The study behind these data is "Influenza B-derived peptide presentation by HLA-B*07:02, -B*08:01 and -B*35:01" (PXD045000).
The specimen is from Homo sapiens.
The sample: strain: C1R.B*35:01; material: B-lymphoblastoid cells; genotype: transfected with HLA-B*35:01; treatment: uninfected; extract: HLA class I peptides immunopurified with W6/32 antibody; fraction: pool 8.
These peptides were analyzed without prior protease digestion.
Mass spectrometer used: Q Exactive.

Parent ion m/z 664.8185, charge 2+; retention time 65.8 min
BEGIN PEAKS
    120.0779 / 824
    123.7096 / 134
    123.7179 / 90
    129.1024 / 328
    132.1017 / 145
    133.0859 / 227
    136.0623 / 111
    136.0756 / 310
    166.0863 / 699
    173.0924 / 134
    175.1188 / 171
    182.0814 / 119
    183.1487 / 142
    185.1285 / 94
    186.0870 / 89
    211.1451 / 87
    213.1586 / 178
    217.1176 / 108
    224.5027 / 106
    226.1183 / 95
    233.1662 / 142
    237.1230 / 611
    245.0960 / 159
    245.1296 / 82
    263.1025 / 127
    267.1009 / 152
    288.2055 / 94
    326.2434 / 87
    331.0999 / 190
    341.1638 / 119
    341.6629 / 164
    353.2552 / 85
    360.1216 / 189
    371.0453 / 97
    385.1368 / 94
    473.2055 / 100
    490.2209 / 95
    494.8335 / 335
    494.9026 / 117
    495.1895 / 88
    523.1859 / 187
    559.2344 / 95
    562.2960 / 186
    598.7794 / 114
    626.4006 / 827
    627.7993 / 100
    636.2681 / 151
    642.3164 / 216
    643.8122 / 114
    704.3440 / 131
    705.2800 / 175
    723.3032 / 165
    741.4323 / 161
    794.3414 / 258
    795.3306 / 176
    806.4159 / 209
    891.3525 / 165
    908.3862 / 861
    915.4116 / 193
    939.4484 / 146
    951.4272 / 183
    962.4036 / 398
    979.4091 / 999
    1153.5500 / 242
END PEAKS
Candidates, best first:
1) LPM(+15.99)DYSANAIAF: 99%
Mods: oxidation on M3 | Elemental formula: C60H89N13O19S | Monoisotopic mass: 1327.6118 Da | Error: +8.0 ppm | Bonds covered: 9 of 11 | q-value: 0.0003 | Source protein: N-acetyl-D-glucosamine kinase (NAGK, Q9UJ70) | Residues: 327-338 | Organism: Homo sapiens | Observed mass: 1327.622 Da
Explained peaks:
BEGIN PEAKS
    120.0779 / 824 [imm(F)]
    123.7096 / 134 [unknown]
    123.7179 / 90 [unknown]
    129.1024 / 328 [unknown]
    132.1017 / 145 [unknown]
    133.0859 / 227 [unknown]
    136.0623 / 111 [unknown]
    136.0756 / 310 [imm(Y)]
    166.0863 / 699 [y1]
    173.0924 / 134 [unknown]
    175.1188 / 171 [unknown]
    182.0814 / 119 [unknown]
    183.1487 / 142 [a2]
    185.1285 / 94 [internal AI]
    186.0870 / 89 [internal AN]
    211.1451 / 87 [b2]
    213.1586 / 178 [unknown]
    217.1176 / 108 [unknown]
    224.5027 / 106 [unknown]
    226.1183 / 95 [unknown]
    233.1662 / 142 [unknown]
    237.1230 / 611 [y2]
    245.0960 / 159 [internal PM(+15.99)]
    245.1296 / 82 [unknown]
    263.1025 / 127 [unknown]
    267.1009 / 152 [unknown]
    288.2055 / 94 [unknown]
    326.2434 / 87 [unknown]
    331.0999 / 190 [unknown]
    341.1638 / 119 [unknown]
    341.6629 / 164 [unknown]
    353.2552 / 85 [unknown]
    360.1216 / 189 [internal PM(+15.99)D]
    371.0453 / 97 [unknown]
    385.1368 / 94 [unknown]
    473.2055 / 100 [b4]
    490.2209 / 95 [unknown]
    494.8335 / 335 [unknown]
    494.9026 / 117 [unknown]
    495.1895 / 88 [unknown]
    523.1859 / 187 [internal PM(+15.99)DY]
    559.2344 / 95 [unknown]
    562.2960 / 186 [unknown]
    598.7794 / 114 [unknown]
    626.4006 / 827 [unknown]
    627.7993 / 100 [unknown]
    636.2681 / 151 [b5]
    642.3164 / 216 [unknown]
    643.8122 / 114 [unknown]
    704.3440 / 131 [unknown]
    705.2800 / 175 [b6-H2O]
    723.3032 / 165 [b6]
    741.4323 / 161 [unknown]
    794.3414 / 258 [b7]
    795.3306 / 176 [unknown]
    806.4159 / 209 [unknown]
    891.3525 / 165 [b8-NH3]
    908.3862 / 861 [b8]
    915.4116 / 193 [unknown]
    939.4484 / 146 [unknown]
    951.4272 / 183 [a9]
    962.4036 / 398 [b9-NH3]
    979.4091 / 999 [b9]
    1153.5500 / 242 [unknown]
END PEAKS